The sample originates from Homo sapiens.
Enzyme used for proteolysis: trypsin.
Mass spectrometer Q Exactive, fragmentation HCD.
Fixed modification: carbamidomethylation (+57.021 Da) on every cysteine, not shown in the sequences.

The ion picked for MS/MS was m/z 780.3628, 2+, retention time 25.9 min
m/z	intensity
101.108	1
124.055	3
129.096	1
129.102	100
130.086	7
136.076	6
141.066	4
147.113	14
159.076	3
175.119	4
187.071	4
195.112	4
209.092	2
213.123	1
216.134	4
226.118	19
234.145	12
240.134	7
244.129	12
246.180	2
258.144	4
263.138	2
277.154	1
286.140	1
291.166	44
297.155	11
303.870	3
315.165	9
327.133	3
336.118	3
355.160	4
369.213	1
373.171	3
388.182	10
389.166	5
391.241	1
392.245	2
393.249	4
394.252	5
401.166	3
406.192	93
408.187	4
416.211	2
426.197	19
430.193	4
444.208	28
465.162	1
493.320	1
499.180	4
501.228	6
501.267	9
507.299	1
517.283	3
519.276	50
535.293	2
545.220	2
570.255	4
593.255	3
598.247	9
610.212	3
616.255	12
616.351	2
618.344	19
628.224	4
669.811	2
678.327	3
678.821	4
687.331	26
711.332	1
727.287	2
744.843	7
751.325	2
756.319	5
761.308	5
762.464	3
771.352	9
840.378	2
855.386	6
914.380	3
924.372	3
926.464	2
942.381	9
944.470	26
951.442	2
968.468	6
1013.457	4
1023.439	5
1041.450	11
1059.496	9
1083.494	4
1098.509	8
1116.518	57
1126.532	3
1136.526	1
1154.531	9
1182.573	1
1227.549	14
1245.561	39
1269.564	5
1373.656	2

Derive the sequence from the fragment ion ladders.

A neutral mass of 1558.711 Da follows from the precursor at m/z 780.3628 with charge 2+.

The y ions, taken from the C-terminus, build up from water plus a proton (19.018):
y1 147.113: +128.095 = K
y2 234.145: +87.032 = S
y3 291.166: +57.021 = G
y4 406.192: +115.026 = perhaps D
y5 519.276: +113.084 = L/I
y6 618.344: +99.068 = V
y8 944.470: +326.126 = perhaps Y + Y
y9 1059.496: +115.026 = D
y10 1116.518: +57.022 = G
y11 1245.561: +129.043 = E
y12 1373.656: +128.095 = K
Whole peptide (MH+) minus the last y ion: 186.06 = possibly W, or A + D, or E + G (order not shown)

Starting from a proton (1.007), the b series reads from the N-terminus:
b ion 187.071: +186.064 = possibly W, or A + D, or E + G (order not shown)
b ion 315.165: +128.094 = K
b ion 444.208: +129.043 = E
b ion 501.228: +57.020 = G
b ion 616.255: +115.027 = D
b ion 942.381: +326.126 = perhaps Y + Y
b ion 1041.450: +99.069 = V
b ion 1154.531: +113.081 = L/I
b ion 1269.564: +115.033 = perhaps D
Going from the last b ion to the whole peptide (MH+ minus water): 272.14 = a gap, left open

These singly charged ions give only part of the sequence: [186.064 Da]KEGD[326.126 Da]VL[115.033 Da]GSK. Any L could be I.

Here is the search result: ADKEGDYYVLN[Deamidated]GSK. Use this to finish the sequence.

186.064 Da is AD, whose residues add up to 186.064.
326.126 Da is YY, whose residues add up to 326.127.
115.033 Da is N[Deamidated], whose residues add up to 115.027.
Peptide mass: 1558.715 Da (calculated).

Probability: 99%
Fragment ions: 101.108 immonium K, 129.102 y1-H2O+, 130.086 y1-NH3+, 136.076 immonium Y, 147.113 y1+, 159.076 a2+, 187.071 b2+, 216.134 y2-H2O+, 234.145 y2+, 240.134 KE-H2O internal, 244.129 DK internal, 258.144 KE internal, 263.138 YV internal, 286.140 LN[Deamidated]G internal, 291.166 y3+, 297.155 b3-H2O+, 315.165 b3+, 327.133 YY internal, 336.118 GDY internal, 355.160 DKE-H2O internal, 373.171 DKE internal, 388.182 y4-H2O+, 389.166 y4-NH3+, 406.192 y4+, 416.211 a4+, 426.197 b4-H2O+, 430.193 DKEG internal, 444.208 b4+, 465.162 EGDY internal, 499.180 GDYY internal, 501.228 b5+, 501.267 y5-H2O+, 519.276 y5+, 598.247 b6-H2O+, 616.255 b6+, 618.344 y6+, 678.327 y12-H2O++, 678.821 y12-NH3++, 687.331 y12++, 744.843 y13++, 761.308 b7-H2O+, 771.352 precursor-H2O++, 924.372 b8-H2O+, 926.464 y8-H2O+, 942.381 b8+, 944.470 y8+, 1013.457 a9+, 1023.439 b9-H2O+, 1041.450 b9+, 1059.496 y9+, 1098.509 y10-H2O+, 1116.518 y10+, 1126.532 a10+, 1136.526 b10-H2O+, 1154.531 b10+, 1227.549 y11-H2O+, 1245.561 y11+, 1269.564 b11+, 1373.656 y12+